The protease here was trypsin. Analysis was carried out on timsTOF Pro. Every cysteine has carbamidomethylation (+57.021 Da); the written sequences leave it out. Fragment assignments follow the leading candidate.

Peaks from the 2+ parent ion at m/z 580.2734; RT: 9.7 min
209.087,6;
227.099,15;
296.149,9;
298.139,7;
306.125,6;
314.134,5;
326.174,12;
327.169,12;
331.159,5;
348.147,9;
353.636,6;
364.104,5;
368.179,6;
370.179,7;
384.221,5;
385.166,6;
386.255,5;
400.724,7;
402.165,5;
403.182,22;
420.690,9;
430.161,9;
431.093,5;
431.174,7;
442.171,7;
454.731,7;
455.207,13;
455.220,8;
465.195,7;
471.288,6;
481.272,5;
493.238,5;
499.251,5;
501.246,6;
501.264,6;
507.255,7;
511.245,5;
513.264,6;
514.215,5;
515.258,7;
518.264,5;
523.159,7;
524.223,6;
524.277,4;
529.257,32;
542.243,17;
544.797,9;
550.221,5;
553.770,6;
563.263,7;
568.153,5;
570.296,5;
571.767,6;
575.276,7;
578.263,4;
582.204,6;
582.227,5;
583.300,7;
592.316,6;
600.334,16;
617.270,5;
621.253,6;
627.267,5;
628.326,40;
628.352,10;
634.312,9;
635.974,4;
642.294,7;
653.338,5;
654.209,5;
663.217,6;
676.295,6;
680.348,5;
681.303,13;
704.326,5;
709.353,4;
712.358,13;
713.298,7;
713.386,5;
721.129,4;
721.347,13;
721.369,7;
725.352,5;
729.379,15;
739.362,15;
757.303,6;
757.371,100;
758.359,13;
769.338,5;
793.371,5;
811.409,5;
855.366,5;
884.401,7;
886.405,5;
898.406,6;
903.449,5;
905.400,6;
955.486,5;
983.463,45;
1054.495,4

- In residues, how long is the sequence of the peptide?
  Peptide length = 11 residues.

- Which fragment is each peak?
  * 306.125 = y3
* 403.182 = y4
* 529.257 = b5
* 628.326 = b6
* 757.371 = b7
* 983.463 = b9
* 1054.495 = b10
* 385.166 = y4-18
* 514.215 = y5-18
* 511.245 = b5-18
* 739.362 = b7-18
* 370.179 = b7-18^2
* 501.264 = a5
* 600.334 = a6
* 571.767 = prec-17^2
* 298.139 = internal-PEA
* 314.134 = internal-SPE
* 455.207 = internal-PEVE
* 681.303 = internal-PEVEPE

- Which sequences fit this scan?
  KSSPEVEPEAS
Confidence in the match: 0.99
Lower-ranked matches: none

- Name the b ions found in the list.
  b5, b6, b7, b9 and b10.

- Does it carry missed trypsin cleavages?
  Yes: after K1 (1 in all).

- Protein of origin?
  Saxitoxin and tetrodotoxin-binding protein 1-like (LOC116064680, A0A8C9ZCQ8, Sander lucioperca), residues 771 to 781.